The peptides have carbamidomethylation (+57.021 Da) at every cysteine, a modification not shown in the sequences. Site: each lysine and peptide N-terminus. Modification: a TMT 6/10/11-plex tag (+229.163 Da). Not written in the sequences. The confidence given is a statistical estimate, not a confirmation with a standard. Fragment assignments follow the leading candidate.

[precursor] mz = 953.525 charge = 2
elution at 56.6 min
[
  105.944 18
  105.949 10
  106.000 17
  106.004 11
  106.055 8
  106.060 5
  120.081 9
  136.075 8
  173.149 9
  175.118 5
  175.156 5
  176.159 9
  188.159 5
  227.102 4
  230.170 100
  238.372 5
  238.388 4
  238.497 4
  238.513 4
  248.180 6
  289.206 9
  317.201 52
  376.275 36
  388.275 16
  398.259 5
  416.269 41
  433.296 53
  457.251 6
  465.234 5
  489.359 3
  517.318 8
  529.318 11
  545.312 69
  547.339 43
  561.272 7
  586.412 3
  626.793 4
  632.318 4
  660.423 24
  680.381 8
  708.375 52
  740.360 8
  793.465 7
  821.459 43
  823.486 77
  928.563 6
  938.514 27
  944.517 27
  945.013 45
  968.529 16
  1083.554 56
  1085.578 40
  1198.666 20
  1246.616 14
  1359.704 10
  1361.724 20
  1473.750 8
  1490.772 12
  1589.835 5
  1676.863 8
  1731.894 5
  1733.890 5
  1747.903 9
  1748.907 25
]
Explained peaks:
  376.275 y1 +K
  433.296 y2 +G
  547.339 y3 +N
  660.423 y4 +L
  823.486 y5 +Y
  938.514 y6 +D
  1085.578 y7 +F
  1198.666 y8 +L
  1361.724 y9 +Y
  1490.772 y10 +E
  1589.835 y11 +V
  317.201 b1 +S
  416.269 b2 +V
  545.312 b3 +E
  708.375 b4 +Y
  821.459 b5 +L
  968.529 b6 +F
  1083.554 b7 +D
  1246.616 b8 +Y
  1359.704 b9 +L
  1473.750 b10 +N
  398.259 b2-18
  289.206 a1
  388.275 a2
  517.318 a3
  680.381 a4
  793.465 a5
  944.517 p-18^2
  945.013 p-17^2
  120.081 Imm-F
  136.075 Imm-Y
  230.170 whole tag
Peptide: SVEYLFDYLNGK
Match probability: 99%
PTMs: only the fixed ones
Calculated monoisotopic mass: 1905.0290 Da
Matched intensity: 80%
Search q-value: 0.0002
Protein match: Hemerythrin (DQK91_08710, A0A6P1ZJ82)
Position in protein: 88-99
Species: Oceanidesulfovibrio marinus
Precursor neutral mass: 1905.035 Da
Order taken from the database: none

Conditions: Sample: Oceanidesulfovibrio marinus. Experimental condition: run type: fraction series; strain: CS1; material: cells. Proteins were proteolysed with trypsin. The peptide ions were fragmented by HCD; the mass spectrometer was Q Exactive Plus.